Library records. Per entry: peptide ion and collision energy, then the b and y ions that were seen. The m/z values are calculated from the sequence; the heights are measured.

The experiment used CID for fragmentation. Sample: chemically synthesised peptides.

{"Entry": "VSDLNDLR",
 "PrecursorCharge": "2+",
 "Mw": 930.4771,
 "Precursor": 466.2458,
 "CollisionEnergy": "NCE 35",
 "mz": [175.119, 187.108, 288.203, 302.135, 373.196, 403.230, 415.219, 416.712, 517.273, 529.262, 630.357, 644.289, 745.384, 757.373, 832.416],
 "rel_int": [8, 26, 52, 18, 6, 11, 14, 10, 49, 4, 23, 27, 100, 4, 35],
 "assignment": ["y1", "b2", "y2", "b3", "y6^2", "y3", "b4", "y7^2", "y4", "b5", "y5", "b6", "y6", "b7", "y7"]}

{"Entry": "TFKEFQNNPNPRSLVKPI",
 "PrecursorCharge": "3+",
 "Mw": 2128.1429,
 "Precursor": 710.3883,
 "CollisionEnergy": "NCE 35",
 "mz": [229.155, 357.250, 377.218, 455.298, 506.261, 553.767, 560.846, 610.788, 617.867, 653.329, 674.888, 737.365, 738.918, 781.388, 812.535, 837.423, 876.973, 886.958, 895.431, 909.588, 941.021, 951.005, 1009.474, 1120.684, 1220.569],
 "rel_int": [12, 2, 1, 1, 6, 2, 6, 1, 2, 6, 5, 1, 3, 2, 17, 5, 20, 27, 3, 5, 12, 100, 4, 4, 2],
 "assignment": ["y2", "y3", "b3", "y8^2", "b4", "b9^2", "y10^2", "b10^2", "y11^2", "b5", "y12^2", "b12^2", "y13^2", "b6", "y7", "b14^2", "y15^2", "b15^2", "b7", "y8", "y16^2", "b16^2", "b8", "y10", "b10"]}

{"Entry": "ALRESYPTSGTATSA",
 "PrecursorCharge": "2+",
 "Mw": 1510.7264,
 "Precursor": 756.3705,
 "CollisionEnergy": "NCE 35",
 "mz": [278.135, 341.230, 349.172, 450.219, 470.272, 507.241, 557.304, 582.288, 594.273, 617.807, 664.310, 668.331, 695.321, 711.847, 720.367, 792.373, 817.420, 918.468, 955.437, 1005.500, 1042.469, 1062.521, 1163.569, 1171.511, 1234.606, 1335.654],
 "rel_int": [3, 2, 1, 1, 3, 3, 10, 2, 5, 6, 3, 20, 2, 20, 100, 85, 2, 9, 9, 12, 2, 6, 10, 3, 15, 3],
 "assignment": ["y3", "b3", "y4", "y5", "b4", "y6", "b5", "b11^2", "y7", "b12^2", "y13^2", "b13^2", "y8", "b14^2", "b6", "y9", "b7", "b8", "y10", "b9", "y11", "b10", "b11", "y12", "b12", "b13"]}

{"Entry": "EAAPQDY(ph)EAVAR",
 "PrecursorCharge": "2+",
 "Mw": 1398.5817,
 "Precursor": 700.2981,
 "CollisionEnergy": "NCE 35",
 "mz": [246.156, 345.224, 416.262, 545.304, 564.740, 600.258, 612.262, 635.777, 788.334, 903.361, 1128.472, 1154.440, 1225.477],
 "rel_int": [2, 1, 1, 1, 100, 10, 1, 2, 2, 3, 3, 1, 1],
 "assignment": ["y2", "y3", "y4", "y5", "y9^2", "y10^2", "b6", "y11^2", "y6", "y7", "y9", "b10", "b11"]}

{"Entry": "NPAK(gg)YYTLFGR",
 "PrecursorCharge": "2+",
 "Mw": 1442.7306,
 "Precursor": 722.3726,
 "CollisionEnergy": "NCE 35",
 "mz": [212.103, 232.140, 283.140, 344.674, 379.209, 460.237, 476.730, 492.293, 525.278, 533.272, 581.306, 593.341, 606.806, 616.825, 635.317, 665.351, 688.341, 756.404, 851.405, 919.467, 952.452, 1065.536, 1161.605, 1212.605, 1232.642, 1269.626],
 "rel_int": [3, 9, 7, 1, 23, 1, 5, 22, 21, 1, 9, 58, 3, 66, 3, 100, 20, 40, 15, 99, 9, 13, 35, 13, 7, 3],
 "assignment": ["b2", "y2", "b3", "b5^2", "y3", "y7^2", "b7^2", "y4", "b4", "b8^2", "y8^2", "y5", "b9^2", "y9^2", "b10^2", "y10^2", "b5", "y6", "b6", "y7", "b7", "b8", "y8", "b9", "y9", "b10"]}

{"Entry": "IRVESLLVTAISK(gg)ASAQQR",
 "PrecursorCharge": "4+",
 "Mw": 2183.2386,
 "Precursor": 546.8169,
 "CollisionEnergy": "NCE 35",
 "mz": [175.119, 185.134, 216.122, 249.655, 251.640, 270.192, 295.156, 303.178, 330.675, 349.713, 368.204, 369.261, 391.883, 406.255, 425.565, 431.236, 451.744, 455.790, 458.588, 495.260, 496.283, 498.303, 502.273, 506.314, 508.975, 532.654, 533.977, 551.802, 561.665, 562.988, 585.336, 587.320, 589.305, 598.374, 606.002, 628.030, 637.844, 639.025, 641.890, 660.342, 670.716, 687.378, 691.059, 698.420, 743.920, 762.959, 798.478, 800.462, 811.504, 841.994, 877.512, 902.480, 910.572, 1011.620, 1082.657],
 "rel_int": [3, 4, 1, 1, 2, 2, 6, 6, 9, 8, 3, 2, 12, 21, 33, 17, 39, 37, 19, 50, 39, 8, 20, 48, 14, 91, 24, 5, 4, 3, 13, 69, 29, 29, 4, 5, 100, 68, 25, 27, 7, 82, 13, 45, 17, 23, 14, 2, 29, 3, 4, 2, 12, 1, 2],
 "assignment": ["y1", "b3^2", "y3^2", "b4^2", "y4^2", "b2", "y5^2", "y2", "y6^2", "b6^2", "y9^3", "b3", "y10^3", "b7^2", "y11^3", "y3", "y7^2", "b8^2", "y12^3", "y8^2", "y13^3", "b4", "y4", "b9^2", "b13^3", "b14^3", "y14^3", "y9^2", "b15^3", "y15^3", "b5", "y10^2", "y5", "b11^2", "y16^3", "b17^3", "y11^2", "y17^3", "b12^2", "y6", "b18^3", "y12^2", "y18^3", "b6", "y13^2", "b13^2", "b14^2", "y14^2", "b7", "b15^2", "b16^2", "y7", "b8", "b9", "b10"]}

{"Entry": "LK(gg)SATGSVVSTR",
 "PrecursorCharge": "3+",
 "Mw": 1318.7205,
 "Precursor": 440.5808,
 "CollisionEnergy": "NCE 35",
 "mz": [175.119, 231.637, 276.167, 281.171, 324.687, 336.687, 353.198, 356.229, 363.199, 380.203, 403.722, 429.738, 462.267, 479.272, 514.298, 522.788, 561.336, 573.312, 603.826, 615.346, 672.367, 759.400, 858.468],
 "rel_int": [1, 9, 6, 6, 2, 1, 2, 2, 45, 5, 2, 60, 100, 44, 3, 10, 7, 3, 5, 3, 3, 8, 7],
 "assignment": ["y1", "y4^2", "y2", "y5^2", "y6^2", "b6^2", "y7^2", "b2", "y3", "b7^2", "y8^2", "b8^2", "y4", "b9^2", "b4", "b10^2", "y5", "b11^2", "y11^2", "b5", "b6", "b7", "b8"]}

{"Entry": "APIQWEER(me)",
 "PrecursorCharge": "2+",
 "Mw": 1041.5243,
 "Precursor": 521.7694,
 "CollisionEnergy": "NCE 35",
 "mz": [169.097, 189.135, 282.181, 318.177, 381.182, 410.240, 437.725, 447.220, 486.251, 596.319, 633.299, 725.362, 761.358, 854.404, 874.442, 971.495],
 "rel_int": [8, 5, 9, 27, 2, 18, 13, 27, 100, 9, 82, 18, 65, 4, 31, 2],
 "assignment": ["b2", "y1", "b3", "y2", "y5^2", "b4", "y6^2", "y3", "y7^2", "b5", "y4", "b6", "y5", "b7", "y6", "y7"]}

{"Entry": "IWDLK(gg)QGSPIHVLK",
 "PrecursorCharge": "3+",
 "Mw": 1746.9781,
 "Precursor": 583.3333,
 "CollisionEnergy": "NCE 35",
 "mz": [260.197, 300.171, 353.734, 359.265, 385.713, 397.250, 415.198, 425.761, 449.743, 478.253, 489.790, 496.324, 521.769, 528.282, 570.296, 609.408, 610.859, 626.838, 667.401, 695.367, 706.461, 724.915, 744.902, 770.420, 793.493, 801.444, 817.954, 850.515, 898.478, 955.500, 978.573, 1042.532],
 "rel_int": [4, 20, 12, 3, 2, 3, 12, 4, 2, 2, 2, 6, 4, 5, 2, 3, 15, 1, 10, 3, 29, 100, 8, 4, 4, 5, 35, 11, 2, 1, 3, 2],
 "assignment": ["y2", "b2", "y6^2", "y3", "b5^2", "y7^2", "b3", "y8^2", "b6^2", "b7^2", "y9^2", "y4", "b8^2", "b4", "b9^2", "y5", "y10^2", "b10^2", "y11^2", "b11^2", "y6", "y12^2", "b12^2", "b5", "y7", "b13^2", "y13^2", "y8", "b6", "b7", "y9", "b8"]}

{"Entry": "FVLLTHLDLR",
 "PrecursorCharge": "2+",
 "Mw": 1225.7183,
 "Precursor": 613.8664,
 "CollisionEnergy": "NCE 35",
 "mz": [247.144, 288.203, 327.190, 360.228, 377.714, 403.230, 434.256, 473.312, 490.798, 516.314, 540.332, 574.360, 653.373, 711.419, 754.421, 824.503, 867.505, 939.530, 980.589, 1052.614],
 "rel_int": [11, 75, 1, 14, 3, 5, 4, 4, 43, 9, 4, 5, 22, 5, 43, 6, 20, 100, 19, 2],
 "assignment": ["b2", "y2", "y5^2", "b3", "y6^2", "y3", "y7^2", "b4", "y8^2", "y4", "y9^2", "b5", "y5", "b6", "y6", "b7", "y7", "b8", "y8", "b9"]}